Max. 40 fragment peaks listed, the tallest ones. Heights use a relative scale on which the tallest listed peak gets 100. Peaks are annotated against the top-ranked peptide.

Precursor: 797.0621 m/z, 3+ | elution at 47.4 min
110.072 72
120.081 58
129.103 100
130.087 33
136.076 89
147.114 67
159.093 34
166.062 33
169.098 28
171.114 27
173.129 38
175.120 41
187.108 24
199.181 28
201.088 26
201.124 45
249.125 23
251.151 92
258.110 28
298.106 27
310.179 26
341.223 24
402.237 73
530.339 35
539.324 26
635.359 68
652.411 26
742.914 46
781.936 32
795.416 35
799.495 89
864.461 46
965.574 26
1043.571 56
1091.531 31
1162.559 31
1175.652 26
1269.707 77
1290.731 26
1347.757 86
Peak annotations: 147.114 y1 +K; 402.237 y4 +PAS; 1269.707 y12; 635.359 y12(2+); 129.103 y1-H2O; 130.087 y1-NH3; 298.106 b3-H2O; 120.081 imm. F
Matches:
1. EGEQEFTVAEPATEDIIKPASK [0.60]
2. something unlisted [0.40]
Precursor neutral mass: 2388.164 Da

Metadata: The enzyme used for digestion was trypsin. Fragmentation: HCD.